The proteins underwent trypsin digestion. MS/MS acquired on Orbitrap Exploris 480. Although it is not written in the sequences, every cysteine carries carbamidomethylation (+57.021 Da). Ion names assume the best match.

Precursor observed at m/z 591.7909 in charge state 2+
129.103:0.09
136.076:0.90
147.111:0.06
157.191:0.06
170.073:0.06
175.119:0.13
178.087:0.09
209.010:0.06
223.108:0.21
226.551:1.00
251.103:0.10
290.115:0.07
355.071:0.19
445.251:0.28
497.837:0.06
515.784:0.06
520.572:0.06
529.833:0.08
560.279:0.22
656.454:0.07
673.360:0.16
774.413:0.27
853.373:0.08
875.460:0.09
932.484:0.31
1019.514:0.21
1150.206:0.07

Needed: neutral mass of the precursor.
Multiplying (m/z − 1.00728) by 2 gives a neutral mass of 1181.567 Da.

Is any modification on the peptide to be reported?
No, none to report.

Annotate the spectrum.
y1 +R = 175.119, y4 +AQA = 445.251, y5 +D = 560.279, y6 +L = 673.360, y7 +T = 774.413, y8 +T = 875.460, y9 +G = 932.484, y10 +S = 1019.514, b2 +YS = 251.103, b3-H2O = 290.115, a2 = 223.108, Y immonium = 136.076

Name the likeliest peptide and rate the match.
YSGTTLDAQAR
Posterior probability: 99%

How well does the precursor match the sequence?
The error is -0.4 ppm, given a calculated m/z of 591.7911.

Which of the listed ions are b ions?
b2.

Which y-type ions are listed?
y1, y4, y5, y6, y7, y8, y9 and y10.